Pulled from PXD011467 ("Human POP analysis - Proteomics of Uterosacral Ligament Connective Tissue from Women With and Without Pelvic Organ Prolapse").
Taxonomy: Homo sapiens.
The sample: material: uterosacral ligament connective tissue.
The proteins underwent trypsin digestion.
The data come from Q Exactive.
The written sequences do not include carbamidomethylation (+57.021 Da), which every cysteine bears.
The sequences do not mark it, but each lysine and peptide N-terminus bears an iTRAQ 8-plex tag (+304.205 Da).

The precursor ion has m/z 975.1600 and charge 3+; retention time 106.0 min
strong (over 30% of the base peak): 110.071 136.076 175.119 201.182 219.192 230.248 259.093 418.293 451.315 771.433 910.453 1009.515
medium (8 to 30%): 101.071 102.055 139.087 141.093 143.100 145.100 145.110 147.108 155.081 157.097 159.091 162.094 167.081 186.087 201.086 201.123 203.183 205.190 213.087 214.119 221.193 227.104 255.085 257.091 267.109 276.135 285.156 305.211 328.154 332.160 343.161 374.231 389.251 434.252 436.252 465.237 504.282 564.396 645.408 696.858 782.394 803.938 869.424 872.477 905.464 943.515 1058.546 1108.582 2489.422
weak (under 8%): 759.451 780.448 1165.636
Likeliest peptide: EFSNQVVGQVNVEMDATPGIDLTR [99%]
Elemental formula: C118[13C]7H203N34[15N]O43S
Theoretical neutral mass: 2922.4700 Da
Precursor error: -4.0 ppm
Share of listed intensity explained: 28%
Bond coverage: 12 of 23
Protein match: Keratin, type I cytoskeletal 13 (KRT13, P13646)
Organism: Homo sapiens
Residues the ladder does not order: F2-N4, G8-M14, P18-I20, L22-T23
Fragment ions:
175.119	y1
389.251	y3
504.282	y4
771.433	y7
872.477	y8
943.515	y9
1058.546	y10
434.252	b1
782.394	b4
910.453	b5
1009.515	b6
1108.582	b7
285.156	int VGQ
343.161	int NVE
101.071	immonium Q
102.055	immonium E
305.211	cleaved tag